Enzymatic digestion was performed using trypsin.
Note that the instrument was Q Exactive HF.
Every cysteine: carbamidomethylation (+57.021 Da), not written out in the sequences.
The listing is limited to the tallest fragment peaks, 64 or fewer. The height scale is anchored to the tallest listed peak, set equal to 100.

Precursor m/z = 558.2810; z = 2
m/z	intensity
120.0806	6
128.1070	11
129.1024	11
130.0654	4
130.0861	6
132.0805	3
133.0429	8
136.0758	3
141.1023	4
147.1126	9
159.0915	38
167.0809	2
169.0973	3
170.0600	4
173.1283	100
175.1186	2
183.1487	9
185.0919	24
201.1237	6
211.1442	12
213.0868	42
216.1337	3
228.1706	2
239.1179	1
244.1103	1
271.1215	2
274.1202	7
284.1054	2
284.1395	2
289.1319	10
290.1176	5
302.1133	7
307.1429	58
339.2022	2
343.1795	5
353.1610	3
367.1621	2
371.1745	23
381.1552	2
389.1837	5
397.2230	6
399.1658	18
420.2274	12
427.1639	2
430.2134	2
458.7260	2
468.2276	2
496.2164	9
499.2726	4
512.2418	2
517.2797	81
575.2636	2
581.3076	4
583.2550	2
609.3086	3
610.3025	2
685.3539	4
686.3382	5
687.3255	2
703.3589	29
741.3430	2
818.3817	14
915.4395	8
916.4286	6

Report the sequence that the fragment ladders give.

Precursor record: m/z 558.2810 | charge 2+ | neutral mass 1114.547 Da.

y ladder (C-terminus first), start = water + proton (19.018):
y1 147.1126: +128.0948 = K
y2 307.1429: +160.0303 = C(+57.02)
y3 420.2274: +113.0845 = L/I
y4 517.2797: +97.0523 = P
y5 703.3589: +186.0792 = W
y6 818.3817: +115.0228 = D
y7 915.4395: +97.0578 = P
The last y ion falls 200.12 short of MH+, which corresponds to a mass that would fit L/I + S, or T + V

Sequence with mass gaps: {200.12}PDWPLCK. Any L could be I.

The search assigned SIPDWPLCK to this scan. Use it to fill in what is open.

The gap of 200.12 is SI, calculated 200.116.
Its calculated mass is 1114.548 Da, and the precursor gives 1114.547.

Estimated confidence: 0.99
Fragment ions: y1-H2O (129.1024); y1-NH3 (130.0861); Imm-C(cam) (133.0429); y1 (147.1126); Imm-W (159.0915); a2 (173.1283); IP-CO internal (183.1487); PD-CO internal (185.0919); b2 (201.1237); IP internal (211.1442); PD internal (213.0868); LC internal (274.1202); WP internal (284.1395); y2-H2O (289.1319); y2-NH3 (290.1176); DW internal (302.1133); y2 (307.1429); PLC internal (371.1745); WPL internal (397.2230); PDW internal (399.1658); y3 (420.2274); PDWP internal (496.2164); y4-H2O (499.2726); y4 (517.2797); y5-NH3 (686.3382); y5 (703.3589); y6 (818.3817); y7 (915.4395)